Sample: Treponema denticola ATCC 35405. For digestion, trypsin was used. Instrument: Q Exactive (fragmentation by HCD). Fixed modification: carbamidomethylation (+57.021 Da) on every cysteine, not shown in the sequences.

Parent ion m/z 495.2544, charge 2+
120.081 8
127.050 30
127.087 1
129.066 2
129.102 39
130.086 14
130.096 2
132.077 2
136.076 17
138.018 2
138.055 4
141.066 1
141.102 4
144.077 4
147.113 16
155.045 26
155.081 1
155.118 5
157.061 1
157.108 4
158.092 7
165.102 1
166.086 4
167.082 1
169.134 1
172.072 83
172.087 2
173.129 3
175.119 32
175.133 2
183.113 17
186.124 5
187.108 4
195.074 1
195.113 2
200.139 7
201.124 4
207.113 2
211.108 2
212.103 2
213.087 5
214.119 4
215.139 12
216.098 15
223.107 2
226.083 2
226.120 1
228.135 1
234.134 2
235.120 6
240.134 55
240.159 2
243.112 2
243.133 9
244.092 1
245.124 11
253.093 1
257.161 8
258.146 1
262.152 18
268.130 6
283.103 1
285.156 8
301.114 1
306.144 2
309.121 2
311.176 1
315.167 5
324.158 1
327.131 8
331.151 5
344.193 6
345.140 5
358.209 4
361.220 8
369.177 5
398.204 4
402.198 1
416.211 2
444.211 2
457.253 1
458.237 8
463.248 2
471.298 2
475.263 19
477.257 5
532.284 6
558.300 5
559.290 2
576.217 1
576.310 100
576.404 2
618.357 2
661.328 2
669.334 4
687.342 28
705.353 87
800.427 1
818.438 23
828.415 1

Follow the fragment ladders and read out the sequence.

Charge 2+ and m/z 495.2544 put the neutral mass of the precursor at 988.494 Da.

y-ion series, C-terminus onward, starting at 19.018 (water plus a proton):
y1 175.119: +156.101 = R
y2 262.152: +87.033 = S
y3 361.220: +99.068 = V
y4 475.263: +114.043 = N
y5 576.310: +101.047 = T
y6 705.353: +129.043 = E
y7 818.438: +113.085 = L/I
Spacing between the final y ion and MH+: 171.06 = possibly G + N

Beginning at a proton (1.007), read the b ions from the N-terminus:
b2 172.072: +171.065 = possibly G + N
b3 285.156: +113.084 = L/I

Result: <gap 171.065>LETNVSR, incomplete where a mass is shown. L = Leu or Ile.

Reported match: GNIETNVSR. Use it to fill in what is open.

171.065: GN, 171.064 by calculation
Calculated mass 988.494 Da; observed 988.494 Da.

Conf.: 99%
What each peak is: 175.12 -> y1, 262.15 -> y2, 361.22 -> y3, 475.26 -> y4, 576.31 -> y5, 705.35 -> y6, 818.44 -> y7, 172.07 -> b2, 285.16 -> b3, 157.11 -> y1-H2O, 158.09 -> y1-NH3, 245.12 -> y2-NH3, 344.19 -> y3-NH3, 457.25 -> y4-H2O, 458.24 -> y4-NH3, 558.30 -> y5-H2O, 687.34 -> y6-H2O, 800.43 -> y7-H2O, 155.05 -> b2-NH3, 268.13 -> b3-NH3, 144.08 -> a2, 257.16 -> a3, 186.12 -> int. NV-CO, 187.11 -> int. VS, 200.14 -> int. NI-CO, 214.12 -> int. NV, 215.14 -> int. IE-CO, 216.10 -> int. TN, 228.14 -> int. NI, 243.13 -> int. IE, 315.17 -> int. TNV, 327.13 -> int. ETN-H2O, 345.14 -> int. ETN, 402.20 -> int. TNVS, 444.21 -> int. ETNV